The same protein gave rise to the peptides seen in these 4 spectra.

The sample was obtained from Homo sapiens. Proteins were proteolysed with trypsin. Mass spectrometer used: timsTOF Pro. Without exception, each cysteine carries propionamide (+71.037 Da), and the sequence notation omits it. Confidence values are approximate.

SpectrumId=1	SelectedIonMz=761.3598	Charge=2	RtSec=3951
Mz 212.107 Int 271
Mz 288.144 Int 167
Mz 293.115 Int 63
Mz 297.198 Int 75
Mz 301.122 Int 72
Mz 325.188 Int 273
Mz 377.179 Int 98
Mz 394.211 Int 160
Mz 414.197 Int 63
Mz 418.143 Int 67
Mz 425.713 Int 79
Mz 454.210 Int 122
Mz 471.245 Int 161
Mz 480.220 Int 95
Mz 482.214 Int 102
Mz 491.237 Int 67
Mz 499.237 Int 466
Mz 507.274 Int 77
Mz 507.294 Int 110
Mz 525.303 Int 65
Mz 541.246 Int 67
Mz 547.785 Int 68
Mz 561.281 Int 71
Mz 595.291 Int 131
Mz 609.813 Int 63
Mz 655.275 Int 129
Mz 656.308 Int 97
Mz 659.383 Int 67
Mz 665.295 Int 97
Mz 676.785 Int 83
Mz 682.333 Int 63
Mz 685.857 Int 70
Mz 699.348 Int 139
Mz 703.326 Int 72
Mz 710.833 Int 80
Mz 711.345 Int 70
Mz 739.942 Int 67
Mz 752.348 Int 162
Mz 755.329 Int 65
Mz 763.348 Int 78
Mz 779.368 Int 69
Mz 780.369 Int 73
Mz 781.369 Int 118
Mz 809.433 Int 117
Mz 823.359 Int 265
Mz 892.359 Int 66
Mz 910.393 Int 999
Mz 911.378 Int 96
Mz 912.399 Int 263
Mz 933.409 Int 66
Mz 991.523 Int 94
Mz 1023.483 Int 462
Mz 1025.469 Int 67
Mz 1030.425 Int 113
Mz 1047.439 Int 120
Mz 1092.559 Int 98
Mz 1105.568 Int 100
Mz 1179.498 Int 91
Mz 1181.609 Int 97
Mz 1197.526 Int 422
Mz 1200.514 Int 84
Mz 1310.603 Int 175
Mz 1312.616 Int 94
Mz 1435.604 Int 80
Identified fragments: 491.237 -> y4, 665.295 -> y5, 823.359 -> y7, 910.393 -> y8, 1023.483 -> y9, 1197.526 -> y10, 1310.603 -> y11, 212.107 -> b2, 325.188 -> b3, 499.237 -> b4, 699.348 -> b6, 1179.498 -> y10-H2O, 482.214 -> b4-NH3, 595.291 -> b5-NH3, 682.333 -> b6-NH3, 752.348 -> parent-H2O²⁺, 418.143 -> int. CEN
Hits:
1) PNICLSGTCENTK: 99%

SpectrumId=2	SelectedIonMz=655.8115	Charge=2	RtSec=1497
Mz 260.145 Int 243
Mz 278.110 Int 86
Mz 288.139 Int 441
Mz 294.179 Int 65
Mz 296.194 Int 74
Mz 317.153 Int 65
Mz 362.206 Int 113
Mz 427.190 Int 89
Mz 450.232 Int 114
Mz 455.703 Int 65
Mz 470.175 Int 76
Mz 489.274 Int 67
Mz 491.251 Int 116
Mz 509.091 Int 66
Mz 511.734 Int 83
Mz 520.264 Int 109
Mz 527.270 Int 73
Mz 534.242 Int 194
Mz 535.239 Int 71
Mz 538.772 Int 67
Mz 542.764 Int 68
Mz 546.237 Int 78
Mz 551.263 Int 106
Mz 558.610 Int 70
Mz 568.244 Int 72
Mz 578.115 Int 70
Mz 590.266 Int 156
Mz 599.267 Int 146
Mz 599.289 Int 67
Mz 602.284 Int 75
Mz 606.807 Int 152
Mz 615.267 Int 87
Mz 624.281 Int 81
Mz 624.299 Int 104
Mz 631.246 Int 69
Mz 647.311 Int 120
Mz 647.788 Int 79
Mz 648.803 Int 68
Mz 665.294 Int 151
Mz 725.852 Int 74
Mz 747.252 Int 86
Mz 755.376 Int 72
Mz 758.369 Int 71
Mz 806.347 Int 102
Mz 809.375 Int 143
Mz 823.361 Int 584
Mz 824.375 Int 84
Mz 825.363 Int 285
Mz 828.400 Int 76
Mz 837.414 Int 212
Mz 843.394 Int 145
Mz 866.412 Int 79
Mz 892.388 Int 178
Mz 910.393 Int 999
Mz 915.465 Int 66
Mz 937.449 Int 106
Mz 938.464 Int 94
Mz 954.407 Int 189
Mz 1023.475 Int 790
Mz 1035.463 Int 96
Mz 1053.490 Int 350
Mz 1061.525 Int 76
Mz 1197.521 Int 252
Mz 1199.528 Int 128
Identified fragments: 362.206 -> y3, 491.251 -> y4, 665.294 -> y5, 823.361 -> y7, 910.393 -> y8, 455.703 -> y8²⁺, 1023.475 -> y9, 1197.521 -> y10, 599.267 -> y10²⁺, 288.139 -> b2, 806.347 -> y7-NH3, 892.388 -> y8-H2O, 590.266 -> y10-H2O²⁺, 527.270 -> b5-H2O, 260.145 -> a2
Hits:
1) ICLSGTCENTK: 99%

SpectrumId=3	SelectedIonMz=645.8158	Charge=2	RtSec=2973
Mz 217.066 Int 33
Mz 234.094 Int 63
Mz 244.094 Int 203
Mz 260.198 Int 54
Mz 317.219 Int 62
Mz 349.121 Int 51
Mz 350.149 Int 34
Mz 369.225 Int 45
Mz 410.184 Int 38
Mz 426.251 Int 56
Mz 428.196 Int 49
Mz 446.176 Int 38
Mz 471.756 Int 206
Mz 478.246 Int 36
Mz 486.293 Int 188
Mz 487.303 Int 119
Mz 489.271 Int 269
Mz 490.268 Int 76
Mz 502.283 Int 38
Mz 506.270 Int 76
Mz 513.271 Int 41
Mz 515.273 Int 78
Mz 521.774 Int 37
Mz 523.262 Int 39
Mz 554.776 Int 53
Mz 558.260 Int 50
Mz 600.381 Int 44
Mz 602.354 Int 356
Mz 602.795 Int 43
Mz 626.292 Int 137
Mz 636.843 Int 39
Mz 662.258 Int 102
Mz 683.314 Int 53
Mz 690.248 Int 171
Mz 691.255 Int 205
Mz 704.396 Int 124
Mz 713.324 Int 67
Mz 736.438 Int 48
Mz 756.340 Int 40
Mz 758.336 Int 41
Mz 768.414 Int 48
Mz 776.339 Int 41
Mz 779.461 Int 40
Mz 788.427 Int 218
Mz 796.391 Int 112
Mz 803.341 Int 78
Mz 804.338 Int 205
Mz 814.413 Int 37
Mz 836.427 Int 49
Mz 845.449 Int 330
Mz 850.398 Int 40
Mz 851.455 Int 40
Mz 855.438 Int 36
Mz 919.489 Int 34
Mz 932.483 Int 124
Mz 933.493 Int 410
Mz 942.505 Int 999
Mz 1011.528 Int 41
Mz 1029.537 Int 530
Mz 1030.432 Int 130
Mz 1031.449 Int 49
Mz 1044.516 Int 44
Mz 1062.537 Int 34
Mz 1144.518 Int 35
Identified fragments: 260.198 -> y2, 317.219 -> y3, 489.271 -> y5, 602.354 -> y6, 788.427 -> y7, 845.449 -> y8, 942.505 -> y9, 471.756 -> y9²⁺, 1029.537 -> y10, 515.273 -> y10²⁺, 349.121 -> b3, 446.176 -> b4, 1144.518 -> b11, 1011.528 -> y10-H2O, 506.270 -> y10-H2O²⁺, 234.094 -> a2, 428.196 -> int. SPGW, 626.292 -> int. PGWIGD
Hits:
1) SCSPGWIGDGIK: 99%

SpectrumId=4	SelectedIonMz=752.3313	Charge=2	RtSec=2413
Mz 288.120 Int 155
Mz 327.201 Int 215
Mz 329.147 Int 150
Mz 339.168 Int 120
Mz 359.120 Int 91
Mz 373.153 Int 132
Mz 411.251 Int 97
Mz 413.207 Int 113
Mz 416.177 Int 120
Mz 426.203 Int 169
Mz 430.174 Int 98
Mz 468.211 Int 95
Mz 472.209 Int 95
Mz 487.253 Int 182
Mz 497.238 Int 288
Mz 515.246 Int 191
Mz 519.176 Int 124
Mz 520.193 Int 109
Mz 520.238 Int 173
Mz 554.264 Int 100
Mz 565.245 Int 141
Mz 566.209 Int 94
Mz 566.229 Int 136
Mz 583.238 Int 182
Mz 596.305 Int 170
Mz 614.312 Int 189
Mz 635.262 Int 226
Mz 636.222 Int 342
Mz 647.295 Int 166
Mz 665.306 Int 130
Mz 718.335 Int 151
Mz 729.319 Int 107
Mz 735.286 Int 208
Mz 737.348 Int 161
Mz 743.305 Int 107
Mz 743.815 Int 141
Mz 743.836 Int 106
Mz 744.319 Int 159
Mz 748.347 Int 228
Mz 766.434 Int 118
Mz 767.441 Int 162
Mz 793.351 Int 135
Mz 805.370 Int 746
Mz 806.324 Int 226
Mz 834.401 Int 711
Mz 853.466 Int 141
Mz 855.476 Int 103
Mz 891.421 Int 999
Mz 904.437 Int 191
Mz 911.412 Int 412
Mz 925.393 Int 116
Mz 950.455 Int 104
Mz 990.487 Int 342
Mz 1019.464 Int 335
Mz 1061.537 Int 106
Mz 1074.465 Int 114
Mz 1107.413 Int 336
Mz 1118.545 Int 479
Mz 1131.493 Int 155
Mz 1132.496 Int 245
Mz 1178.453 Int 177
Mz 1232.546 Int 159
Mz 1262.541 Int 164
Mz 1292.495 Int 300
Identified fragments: 520.238 -> y4, 635.262 -> y5, 748.347 -> y6, 911.412 -> y7, 1074.465 -> y8, 1131.493 -> y9, 1232.546 -> y10, 665.306 -> y11²⁺, 373.153 -> b3, 430.174 -> b4, 743.815 -> parent-NH3²⁺, 744.319 -> parent-NH3²⁺ 13C
Hits:
1) CPTGYYLN[+0.9840]EDTR: 99%

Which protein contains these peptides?
Fibrillin-1 (FBN1, P35555).